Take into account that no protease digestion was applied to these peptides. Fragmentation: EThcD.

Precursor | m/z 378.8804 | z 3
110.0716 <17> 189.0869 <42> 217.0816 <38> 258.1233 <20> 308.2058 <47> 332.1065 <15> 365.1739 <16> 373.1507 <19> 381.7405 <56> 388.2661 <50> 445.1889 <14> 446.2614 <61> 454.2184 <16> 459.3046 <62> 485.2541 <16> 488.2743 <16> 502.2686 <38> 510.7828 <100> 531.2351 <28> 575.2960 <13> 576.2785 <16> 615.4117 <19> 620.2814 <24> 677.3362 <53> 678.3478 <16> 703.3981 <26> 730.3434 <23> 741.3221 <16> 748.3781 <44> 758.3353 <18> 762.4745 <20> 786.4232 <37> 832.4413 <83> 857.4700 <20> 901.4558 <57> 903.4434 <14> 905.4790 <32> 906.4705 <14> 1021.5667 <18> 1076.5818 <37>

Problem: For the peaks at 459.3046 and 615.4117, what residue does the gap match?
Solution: Measured gap 156.1071 versus residue mass 156.1011: a match to arginine (R).

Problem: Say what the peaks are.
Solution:
mz,ion
308.2058,c_5^2
381.7405,c_6^2
388.2661,c_3
446.2614,c_7^2
459.3046,c_4
502.2686,b_8^2
510.7828,c_8^2
615.4117,c_5
677.3362,z_5
678.3478,z_5+H
748.3781,z_6
762.4745,c_6
857.4700,b_7-NH3
905.4790,z_7+H

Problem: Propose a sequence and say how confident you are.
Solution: ITRARFEEL
Reliability: firm
Also possible: none in contention

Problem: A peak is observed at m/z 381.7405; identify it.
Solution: You are looking at c_6^2 at m/z 381.7405, which corresponds to the first 6 residues (ITRARF), charge 2+.

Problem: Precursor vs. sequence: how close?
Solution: The calculated m/z equals 378.8804; accordingly, the error equals +0.1 ppm.